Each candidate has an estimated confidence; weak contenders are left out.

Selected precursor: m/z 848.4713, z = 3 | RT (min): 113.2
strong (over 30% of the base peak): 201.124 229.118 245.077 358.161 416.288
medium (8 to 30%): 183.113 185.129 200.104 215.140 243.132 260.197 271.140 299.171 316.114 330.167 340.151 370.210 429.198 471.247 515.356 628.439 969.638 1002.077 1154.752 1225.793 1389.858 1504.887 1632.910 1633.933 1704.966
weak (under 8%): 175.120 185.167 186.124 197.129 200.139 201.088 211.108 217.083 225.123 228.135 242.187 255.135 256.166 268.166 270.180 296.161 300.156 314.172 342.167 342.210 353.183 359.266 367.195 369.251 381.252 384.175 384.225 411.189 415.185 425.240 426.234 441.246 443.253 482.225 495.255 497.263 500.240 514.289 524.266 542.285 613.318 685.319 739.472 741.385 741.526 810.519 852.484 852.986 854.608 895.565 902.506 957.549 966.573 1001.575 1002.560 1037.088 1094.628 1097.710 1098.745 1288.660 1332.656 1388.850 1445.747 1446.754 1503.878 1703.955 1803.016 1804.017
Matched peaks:
185.129	int. LA
186.124	int. GK
200.104	int. AQ
200.139	int. QV-28
201.088	int. AE
201.124	a2
211.108	b2-18
215.140	int. EL-28
217.083	int. DE-28
225.123	int. EL-18
228.135	int. QV
229.118	b2
242.187	y2-18
243.132	int. EL
245.077	int. DE
256.166	int. LAA
260.197	y2
270.180	int. LVG
271.140	int. AAQ
296.161	int. ELA-18
299.171	int. AQV
300.156	int. VAE
314.172	int. ELA
316.114	int. AED
330.167	a3
340.151	b3-18
358.161	b3
359.266	y3
369.251	int. LVGV
370.210	int. AAQV
384.225	int. LAAQ
415.185	int. VAED
416.288	y4
429.198	int. DELA
443.253	a4
471.247	b4
514.289	a5
515.356	y5
524.266	b5-18
542.285	b5
613.318	b6
628.439	y6
741.385	b7
741.526	y7
852.484	y16^2
854.608	y8
957.549	y18-17^2
969.638	y9
1001.575	y19^2
1037.088	y20^2
1154.752	y11
1225.793	y12
1388.850	y13
1389.858	y13 iso1
1503.878	y14
1504.887	y14 iso1
1632.910	y15
1703.955	y16
1803.016	y17
Candidates:
- LDELAAQVAEDYAGKDLLLVGVLK (0.99)
Modified residues: none
Theoretical neutral mass: 2542.3894 Da
Order not fixed by the main ion series: L1-D2, G14-K15, L23-K24

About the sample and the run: The sample was prepared from Microbacterium sp. Recorded for this sample: strain: HG3. The digesting enzyme was trypsin. The mass spectrometer was Q Exactive HF.